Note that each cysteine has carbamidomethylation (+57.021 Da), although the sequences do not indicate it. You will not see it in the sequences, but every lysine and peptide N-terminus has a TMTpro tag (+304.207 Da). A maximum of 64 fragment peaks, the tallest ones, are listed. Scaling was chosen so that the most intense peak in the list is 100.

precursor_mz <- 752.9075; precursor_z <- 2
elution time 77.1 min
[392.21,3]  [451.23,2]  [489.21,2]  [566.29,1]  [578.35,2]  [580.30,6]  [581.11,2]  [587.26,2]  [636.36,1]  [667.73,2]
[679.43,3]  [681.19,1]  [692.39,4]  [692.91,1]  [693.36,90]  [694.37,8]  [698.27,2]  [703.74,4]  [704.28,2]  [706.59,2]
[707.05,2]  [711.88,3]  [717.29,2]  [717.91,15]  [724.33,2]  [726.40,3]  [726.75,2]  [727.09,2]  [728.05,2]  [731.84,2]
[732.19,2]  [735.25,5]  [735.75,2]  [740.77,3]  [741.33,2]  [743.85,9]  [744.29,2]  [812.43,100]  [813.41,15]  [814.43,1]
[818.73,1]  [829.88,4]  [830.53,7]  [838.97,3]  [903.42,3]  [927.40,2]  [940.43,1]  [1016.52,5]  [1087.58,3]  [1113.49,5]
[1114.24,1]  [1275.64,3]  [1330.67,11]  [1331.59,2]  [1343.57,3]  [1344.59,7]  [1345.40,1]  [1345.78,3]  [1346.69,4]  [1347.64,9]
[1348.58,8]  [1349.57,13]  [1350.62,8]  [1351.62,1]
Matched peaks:
mz,ion
489.21,y4
812.43,y7
1113.49,y9
392.21,b1
693.36,b3
903.42,b5
1016.52,b6
1087.58,b7
1330.67,b9
743.85,precursor-H2O^2
694.37,b3 isotope
813.41,y7 isotope
1331.59,b9 isotope
Match: SWDPLLAQDR (secure)
Modifications: only the fixed ones; Elemental formula: C61[13C]7H106N16[15N]2O20; Mass error: -0.1 ppm; Explained intensity: 60%; Bond coverage: 6 of 9; Protein match: Pyruvate dehydrogenase E1 component (KY5_2447, A0A291Q7I9); Protein's organism: Streptomyces formicae; Observed mass: 1503.800 Da; Order taken from the database: W2-D3, P4-L5, Q8-D9

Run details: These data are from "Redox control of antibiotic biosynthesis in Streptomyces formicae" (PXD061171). Taxonomy: Streptomyces formicae. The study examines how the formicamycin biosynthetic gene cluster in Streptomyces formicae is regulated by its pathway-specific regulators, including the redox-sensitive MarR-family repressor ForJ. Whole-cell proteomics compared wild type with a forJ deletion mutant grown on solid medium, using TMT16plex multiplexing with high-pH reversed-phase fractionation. Proteins were subjected to digestion with trypsin. Spectra from Orbitrap Eclipse, fragmentation method CID. Low-resolution MS/MS; allow 0.5 m/z on fragment masses.